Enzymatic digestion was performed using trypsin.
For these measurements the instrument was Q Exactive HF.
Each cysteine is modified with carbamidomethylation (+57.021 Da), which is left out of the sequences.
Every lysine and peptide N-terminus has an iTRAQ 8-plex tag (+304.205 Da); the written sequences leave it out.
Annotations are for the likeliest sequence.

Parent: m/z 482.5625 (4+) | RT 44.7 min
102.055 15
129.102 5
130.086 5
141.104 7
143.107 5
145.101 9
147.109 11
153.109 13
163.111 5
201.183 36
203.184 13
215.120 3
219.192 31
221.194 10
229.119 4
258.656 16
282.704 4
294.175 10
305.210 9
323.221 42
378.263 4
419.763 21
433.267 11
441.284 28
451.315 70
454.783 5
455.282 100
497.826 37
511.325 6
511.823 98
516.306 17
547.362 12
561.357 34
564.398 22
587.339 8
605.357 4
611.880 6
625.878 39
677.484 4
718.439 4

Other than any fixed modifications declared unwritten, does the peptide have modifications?
No modifications to list.

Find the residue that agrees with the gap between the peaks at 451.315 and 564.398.
A difference of 113.083 is observed; it matches leucine or isoleucine (L/I), residue mass 113.084.

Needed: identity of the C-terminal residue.
That is lysine (K).

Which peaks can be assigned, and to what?
y1 +K 451.315; y2 +I 564.398; y2²⁺ 282.704; y3 +I 677.484; b4²⁺ 511.823; b5²⁺ +V 561.357; b6²⁺ +E 625.878; int(VEII) 455.282; int(DAKV) 718.439; Imm-E 102.055; intact tag 305.210

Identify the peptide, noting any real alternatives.
VDAKVEIIK (good, 95%)

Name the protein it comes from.
Protein piccolo (PCLO, A0A452ED12), residues 3542 to 3550; it is shared, with other genes numbering 5.

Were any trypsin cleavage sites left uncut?
1 missed: after K4.